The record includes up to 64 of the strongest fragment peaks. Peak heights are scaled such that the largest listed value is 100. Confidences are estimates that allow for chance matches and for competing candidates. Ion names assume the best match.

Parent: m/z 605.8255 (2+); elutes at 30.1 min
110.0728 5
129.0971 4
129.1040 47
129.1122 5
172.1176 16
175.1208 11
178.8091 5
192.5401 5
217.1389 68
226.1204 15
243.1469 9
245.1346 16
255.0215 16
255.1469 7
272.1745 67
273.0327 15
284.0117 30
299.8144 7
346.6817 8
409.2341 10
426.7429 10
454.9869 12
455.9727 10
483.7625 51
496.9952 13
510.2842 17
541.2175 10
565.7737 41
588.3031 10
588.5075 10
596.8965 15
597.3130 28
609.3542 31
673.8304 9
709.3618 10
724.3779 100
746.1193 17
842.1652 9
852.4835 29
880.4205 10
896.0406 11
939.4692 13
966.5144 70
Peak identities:
- 110.0728: Imm-H
- 175.1208: y1
- 217.1389: a2
- 243.1469: int NK
- 245.1346: b2
- 255.1469: y2-NH3
- 272.1745: y2
- 409.2341: y3
- 426.7429: y7++
- 483.7625: y8++
- 510.2842: y4
- 597.3130: p-NH3++
- 609.3542: y5
- 724.3779: y6
- 852.4835: y7
- 939.4692: b8
- 966.5144: y8
Rank 1: MINKDVTHPR
ID confidence: high, 99%
Modified residues: none
Theoretical neutral mass: 1209.6288 Da
Mass error: +6.3 ppm
Organism: Homo sapiens
Observed mass: 1209.636 Da
Residues whose order the peaks leave open: M1-I2

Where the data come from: Sample organism: Homo sapiens. Which fragmentation method? HCD.